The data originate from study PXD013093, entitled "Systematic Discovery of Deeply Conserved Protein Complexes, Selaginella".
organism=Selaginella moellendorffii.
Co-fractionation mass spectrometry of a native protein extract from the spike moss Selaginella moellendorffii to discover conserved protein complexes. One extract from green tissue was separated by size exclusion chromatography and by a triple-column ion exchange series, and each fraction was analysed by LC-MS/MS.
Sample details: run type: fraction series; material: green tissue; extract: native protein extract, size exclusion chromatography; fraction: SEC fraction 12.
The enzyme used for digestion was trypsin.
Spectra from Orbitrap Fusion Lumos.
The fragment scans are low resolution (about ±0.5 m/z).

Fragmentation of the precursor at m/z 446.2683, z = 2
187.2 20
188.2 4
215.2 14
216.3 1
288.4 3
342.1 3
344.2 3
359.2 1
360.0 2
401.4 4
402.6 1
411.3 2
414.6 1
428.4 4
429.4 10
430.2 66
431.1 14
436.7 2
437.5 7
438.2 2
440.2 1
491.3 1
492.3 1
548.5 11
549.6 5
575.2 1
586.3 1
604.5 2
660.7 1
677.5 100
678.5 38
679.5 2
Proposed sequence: TIEFLLR (0.95)
Modified residues: none
Formula: C42H70N10O11
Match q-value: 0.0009
Neutral mass: 890.522 Da
Order not shown by the fragments: T1-I2, L6-R7
Peak identities: {"a2": 187.2, "b2": 215.2, "y2": 288.4, "b3": 344.2, "y3": 401.4, "precursor-H2O²⁺": 437.5, "y4": 548.5, "y4 iso1": 549.6, "b5": 604.5, "y5": 677.5, "y5 iso1": 678.5}